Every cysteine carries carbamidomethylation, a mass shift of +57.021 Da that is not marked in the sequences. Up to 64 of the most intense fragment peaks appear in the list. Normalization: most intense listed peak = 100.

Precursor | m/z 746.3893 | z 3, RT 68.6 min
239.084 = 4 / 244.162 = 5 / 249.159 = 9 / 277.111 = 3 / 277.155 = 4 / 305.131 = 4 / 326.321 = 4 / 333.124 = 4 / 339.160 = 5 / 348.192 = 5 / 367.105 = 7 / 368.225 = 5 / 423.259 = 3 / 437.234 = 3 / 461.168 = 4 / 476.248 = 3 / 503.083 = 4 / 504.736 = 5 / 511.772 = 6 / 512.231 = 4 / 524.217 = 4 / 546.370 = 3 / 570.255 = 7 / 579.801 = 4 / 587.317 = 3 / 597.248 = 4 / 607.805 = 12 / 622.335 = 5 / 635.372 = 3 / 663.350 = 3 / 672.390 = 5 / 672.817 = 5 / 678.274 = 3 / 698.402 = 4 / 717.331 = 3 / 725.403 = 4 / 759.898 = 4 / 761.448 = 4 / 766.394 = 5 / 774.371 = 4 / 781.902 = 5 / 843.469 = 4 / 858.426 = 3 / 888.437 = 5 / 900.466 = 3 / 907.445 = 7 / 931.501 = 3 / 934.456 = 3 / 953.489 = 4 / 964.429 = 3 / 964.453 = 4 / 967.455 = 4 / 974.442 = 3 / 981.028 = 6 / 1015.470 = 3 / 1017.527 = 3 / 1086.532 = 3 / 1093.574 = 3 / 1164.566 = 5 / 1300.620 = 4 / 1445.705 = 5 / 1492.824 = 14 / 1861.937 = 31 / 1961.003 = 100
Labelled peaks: 1961.00 [y18], 1861.94 [y17], 607.81 [y11 2+], 249.16 [a2], 907.45 [b17-NH3 2+], 348.19 [int(VFT)], 244.16 [y2], 1445.71 [y13-NH3], 277.16 [b2], 1015.47 [y9]
Likeliest peptide: YIVSNVVFTKADGSTFTYPK
Reliability: fairly confident, 90%
Chemical formula: C105H157N23O31; Explained intensity: 44%; Organism: Flavobacterium johnsoniae; Residues whose order the peaks leave open: Y1-I2, S4-T9, K10-A11, D12-Y18, P19-K20

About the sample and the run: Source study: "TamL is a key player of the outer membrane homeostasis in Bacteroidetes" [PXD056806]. The sample is from Flavobacterium johnsoniae. Experimental condition: medium: CYE medium. The peptides come from proteins digested with trypsin. Spectra from timsTOF Pro.